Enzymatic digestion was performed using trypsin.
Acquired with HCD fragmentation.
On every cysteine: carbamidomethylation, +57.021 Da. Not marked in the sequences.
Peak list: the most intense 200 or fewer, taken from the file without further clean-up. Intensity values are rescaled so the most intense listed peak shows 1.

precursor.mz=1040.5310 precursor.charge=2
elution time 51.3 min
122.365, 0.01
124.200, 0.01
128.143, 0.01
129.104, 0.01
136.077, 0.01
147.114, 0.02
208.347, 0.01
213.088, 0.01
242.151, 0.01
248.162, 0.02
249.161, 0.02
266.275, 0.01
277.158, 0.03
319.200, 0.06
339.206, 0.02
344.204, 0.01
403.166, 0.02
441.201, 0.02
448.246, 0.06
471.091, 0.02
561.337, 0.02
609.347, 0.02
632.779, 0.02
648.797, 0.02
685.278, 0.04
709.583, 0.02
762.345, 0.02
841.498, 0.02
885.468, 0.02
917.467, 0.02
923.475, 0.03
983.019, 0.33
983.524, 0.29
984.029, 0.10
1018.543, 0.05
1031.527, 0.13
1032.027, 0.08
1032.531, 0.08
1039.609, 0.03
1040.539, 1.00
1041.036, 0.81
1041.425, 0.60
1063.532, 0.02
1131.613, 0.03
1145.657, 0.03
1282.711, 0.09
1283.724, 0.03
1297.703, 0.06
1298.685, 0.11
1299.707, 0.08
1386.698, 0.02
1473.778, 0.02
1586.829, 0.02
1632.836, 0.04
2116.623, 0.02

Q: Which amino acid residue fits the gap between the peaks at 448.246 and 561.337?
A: Here the gap is 113.091, a match for leucine or isoleucine (L/I) with its residue mass of 113.084.

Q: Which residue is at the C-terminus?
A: Lysine, written K.

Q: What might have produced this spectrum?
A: DPVEDELHKEVEVIEATK
P(correct): 99%

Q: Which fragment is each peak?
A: 1040.54 (parent^2), 1041.04 (parent^2 isotope), 983.02 (y17^2), 983.52 (y17^2 isotope), 1031.53 (parent-H2O^2), 984.03 (y17^2 2nd isotope), 1282.71 (y11), 1032.03 (parent-H2O^2 isotope), 1032.53 (parent-H2O^2 2nd isotope), 319.20 (y3), 448.25 (y4), 685.28 (b6), 1632.84 (b14), 1145.66 (y10), 1283.72 (y11 isotope), 248.16 (y2), 441.20 (b4), 561.34 (y5), 147.11 (y1), 213.09 (b2), 129.10 (y1-H2O)

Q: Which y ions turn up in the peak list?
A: y1, y2, y3, y4, y5, y10, y11 and y17.

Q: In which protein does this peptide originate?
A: Tektin-2 (TEKT2, Q9UIF3), residues 131 to 148.

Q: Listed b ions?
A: b2, b4, b6 and b14.

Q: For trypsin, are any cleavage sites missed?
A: Cleavage did not occur after K9; the total is 1.